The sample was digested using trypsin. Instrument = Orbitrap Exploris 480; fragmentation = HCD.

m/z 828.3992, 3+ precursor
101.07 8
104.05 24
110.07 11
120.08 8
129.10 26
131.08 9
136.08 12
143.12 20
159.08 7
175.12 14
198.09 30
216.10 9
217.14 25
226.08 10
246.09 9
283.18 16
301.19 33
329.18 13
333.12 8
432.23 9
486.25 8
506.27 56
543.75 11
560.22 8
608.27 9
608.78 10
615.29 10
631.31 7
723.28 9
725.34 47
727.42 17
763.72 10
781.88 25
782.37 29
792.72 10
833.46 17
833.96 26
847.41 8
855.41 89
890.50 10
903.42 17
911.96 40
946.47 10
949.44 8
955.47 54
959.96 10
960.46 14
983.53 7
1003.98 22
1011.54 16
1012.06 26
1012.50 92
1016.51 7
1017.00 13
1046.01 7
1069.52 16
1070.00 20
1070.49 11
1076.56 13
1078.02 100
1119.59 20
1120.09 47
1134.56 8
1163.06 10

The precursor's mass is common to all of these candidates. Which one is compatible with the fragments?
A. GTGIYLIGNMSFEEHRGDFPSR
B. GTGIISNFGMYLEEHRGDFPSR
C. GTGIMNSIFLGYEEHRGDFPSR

C, i.e. GTGIMNSIFLGYEEHRGDFPSR. Matched ions (b and y): 11 for A, 11 for B and 16 for C.

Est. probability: 0.99
Annotated peaks:
mz,ion
104.05,imm. M
110.07,imm. H
120.08,imm. F
131.08,a2
136.08,imm. Y
159.08,b2
175.12,y1
198.09,b3-18
216.10,b3
246.09,MN internal
301.19,a4
329.18,b4
333.12,MNS internal
486.25,y8(2+)
506.27,y4
615.29,y10(2+)
725.34,y12(2+)
781.88,y13(2+)
782.37,y13(2+) M+1
855.41,y14(2+)
911.96,y15(2+)
946.47,y16-18(2+)
955.47,y16(2+)
1003.98,y17-17(2+)
1012.50,y17(2+)
1078.02,y18(2+)
1134.56,y19(2+)
1163.06,y20(2+)